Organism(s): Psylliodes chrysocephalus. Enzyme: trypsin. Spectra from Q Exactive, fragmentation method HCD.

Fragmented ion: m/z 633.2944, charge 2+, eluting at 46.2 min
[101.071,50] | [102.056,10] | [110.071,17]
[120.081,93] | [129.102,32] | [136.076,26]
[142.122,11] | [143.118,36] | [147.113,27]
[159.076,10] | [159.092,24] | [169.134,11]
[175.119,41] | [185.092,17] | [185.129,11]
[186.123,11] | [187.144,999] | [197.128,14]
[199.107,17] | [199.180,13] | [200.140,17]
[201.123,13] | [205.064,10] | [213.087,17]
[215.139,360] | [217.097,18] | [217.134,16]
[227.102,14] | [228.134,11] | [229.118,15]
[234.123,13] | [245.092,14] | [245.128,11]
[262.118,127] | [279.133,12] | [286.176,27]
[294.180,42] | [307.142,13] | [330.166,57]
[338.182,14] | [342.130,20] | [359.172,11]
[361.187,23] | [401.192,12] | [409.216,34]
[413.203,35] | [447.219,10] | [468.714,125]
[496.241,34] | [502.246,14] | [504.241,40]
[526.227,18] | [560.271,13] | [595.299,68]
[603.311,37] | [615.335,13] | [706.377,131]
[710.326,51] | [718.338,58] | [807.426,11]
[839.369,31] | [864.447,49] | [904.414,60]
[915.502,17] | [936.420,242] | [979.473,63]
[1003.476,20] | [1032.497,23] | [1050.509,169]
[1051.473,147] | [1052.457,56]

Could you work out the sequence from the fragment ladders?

The neutral mass of the precursor (m/z 633.2944, 2+) is 1264.574 Da.

y-ion ladder, read starting at the C-terminus, from H2O plus a proton (19.018):
y1 175.119: +156.101 = R
y2 338.182: +163.063 = Y
y3 409.216: +71.034 = A
y4 595.299: +186.083 = W
y5 710.326: +115.027 = D
y6 839.369: +129.043 = E
y7 936.420: +97.051 = P
Whole peptide (MH+) minus the last y ion: 329.16 = an unassigned stretch

The b ions, taken from the N-terminus, build up from a proton (1.007):
b2 215.139: +214.132 = a mass that would fit L/I + T
b3 330.166: +115.027 = D

Partial sequence: {214.132}DPEDWAYR.

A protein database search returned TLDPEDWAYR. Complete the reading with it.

214.132: TL, 214.132 by calculation
The peptide's calculated mass is 1264.572 Da.

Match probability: 0.99
What each peak is: a2 (187.14) | b2 (215.14) | y7 (936.42) | y7++ (468.71) | y4 (595.30) | b3 (330.17) | y5 (710.33) | y1 (175.12) | y3 (409.22) | y6 (839.37) | immonium Y (136.08) | immonium W (159.09) | DPE internal (342.13) | y8++ (526.23) | DP-CO internal (185.09) | DP internal (213.09) | PE-CO internal (199.11) | LD internal (229.12) | y2 (338.18) | PE internal (227.10) | b2-H2O (197.13) | LD-CO internal (201.12) | immonium E (102.06)
Probable second peptide in the scan: TLADGTPLSDFK, 2+, precursor 632.83. Ions: y1 (147.11) | b3 (286.18) | y2 (294.18) | y4 (496.24) | y6 (706.38) | y7 (807.43) | y8 (864.45) | y9 (979.47) | y10 (1050.51)